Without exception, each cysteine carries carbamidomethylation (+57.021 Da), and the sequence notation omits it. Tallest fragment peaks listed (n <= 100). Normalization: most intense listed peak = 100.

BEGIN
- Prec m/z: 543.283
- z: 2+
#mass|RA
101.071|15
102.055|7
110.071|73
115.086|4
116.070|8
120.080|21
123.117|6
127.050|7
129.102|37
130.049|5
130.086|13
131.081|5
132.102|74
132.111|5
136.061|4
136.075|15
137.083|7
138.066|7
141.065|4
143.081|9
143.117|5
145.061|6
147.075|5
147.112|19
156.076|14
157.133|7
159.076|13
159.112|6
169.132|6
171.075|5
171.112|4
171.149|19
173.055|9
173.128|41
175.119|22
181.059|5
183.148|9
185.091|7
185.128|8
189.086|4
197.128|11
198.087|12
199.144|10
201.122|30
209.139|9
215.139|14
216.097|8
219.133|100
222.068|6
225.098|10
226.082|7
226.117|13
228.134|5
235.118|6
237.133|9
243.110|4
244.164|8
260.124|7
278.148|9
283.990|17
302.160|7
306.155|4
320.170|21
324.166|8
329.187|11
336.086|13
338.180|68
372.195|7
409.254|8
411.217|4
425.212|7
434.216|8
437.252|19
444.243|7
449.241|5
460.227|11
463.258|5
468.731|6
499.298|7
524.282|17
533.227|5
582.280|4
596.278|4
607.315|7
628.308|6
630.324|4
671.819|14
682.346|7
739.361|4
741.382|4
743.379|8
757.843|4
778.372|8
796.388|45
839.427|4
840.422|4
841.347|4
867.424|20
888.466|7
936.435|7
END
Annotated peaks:
219.133	y2
132.102	y1
110.071	immonium H
338.180	b3
796.388	b9
173.128	a2
201.122	b2
320.170	b3-H2O
867.424	b10
437.252	b4
524.282	b5
159.076	int. TG
198.087	int. TGG-H2O
225.098	int. SH
209.139	int. HV-CO
237.133	int. HV
778.372	b9-H2O
409.254	a4
324.166	int. SHV
216.097	int. TGG
434.216	b10²⁺
607.315	b6-H2O
425.212	b10-H2O²⁺
682.346	b7
936.435	b11-H2O
468.731	b11-H2O²⁺
131.081	int. TG-CO
171.075	int. ST-H2O
739.361	b8
306.155	int. SHV-H2O
839.427	a10
189.086	int. ST
141.065	int. TG-H2O
243.110	int. GGGA
Best match: LSHVSTGGGASL
Confidence: very high, 99%
Alternative assignments: none in contention
Modifications: none
Share of listed intensity explained: 54%
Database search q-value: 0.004
Neutral mass: 1084.551 Da
Cleavage: one end was not made by the enzyme

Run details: Species: Saccharomycopsis capsularis. Experimental condition: strain: NRRL Y-17639; genotype: wild type; material: cells; medium: YPD agar; time: vegetative growth, 3 days. Proteins were proteolysed with trypsin. The instrument in this experiment was Q Exactive. Fragment m/z values are singly charged equivalents where a charge could be assigned, and as recorded otherwise.